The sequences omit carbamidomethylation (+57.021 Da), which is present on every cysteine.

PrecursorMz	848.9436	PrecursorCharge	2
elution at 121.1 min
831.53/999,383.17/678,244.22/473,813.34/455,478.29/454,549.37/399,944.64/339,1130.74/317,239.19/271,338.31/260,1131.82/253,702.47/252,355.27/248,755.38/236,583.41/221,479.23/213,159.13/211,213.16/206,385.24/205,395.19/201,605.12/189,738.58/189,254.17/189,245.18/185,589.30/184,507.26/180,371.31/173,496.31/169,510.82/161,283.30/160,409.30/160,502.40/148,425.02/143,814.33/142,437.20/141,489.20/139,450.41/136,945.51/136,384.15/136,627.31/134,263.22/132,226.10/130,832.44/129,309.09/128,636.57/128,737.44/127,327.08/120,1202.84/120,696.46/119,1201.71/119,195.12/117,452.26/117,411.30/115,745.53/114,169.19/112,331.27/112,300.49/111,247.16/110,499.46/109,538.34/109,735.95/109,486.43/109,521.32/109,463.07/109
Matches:
- [Gln->pyro-Glu]-QIIGTAWIESIEEPK, probability 99%
Calculated mass: 1695.8720 Da; Cleavages seen: 9 of 14; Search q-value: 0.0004; Protein match: AlgP-related protein (DR_1480, Q9RUB1); Precursor neutral mass: 1695.873 Da
Ion assignments:
| m/z | ion |
|---|---|
| 244.22 | y2 +PK |
| 502.40 | y4 +EE |
| 702.47 | y6 +SI |
| 831.53 | y7 +E |
| 944.64 | y8 +I |
| 1130.74 | y9 +W |
| 1201.71 | y10 +A |
| 338.31 | b3 +[Gln->pyro-Glu]-QII |
| 395.19 | b4 +G |
| 496.31 | b5 +T |
| 355.27 | y3-H2O |
| 478.29 | b5-H2O |
| 549.37 | b6-H2O |
| 159.13 | immonium W |
| 832.44 | y7 isotope |
| 945.51 | y8 isotope |
| 1131.82 | y9 isotope |

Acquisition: Digest: trypsin. Fragmentation was done with HCD. Fragment tolerance: 0.5 m/z.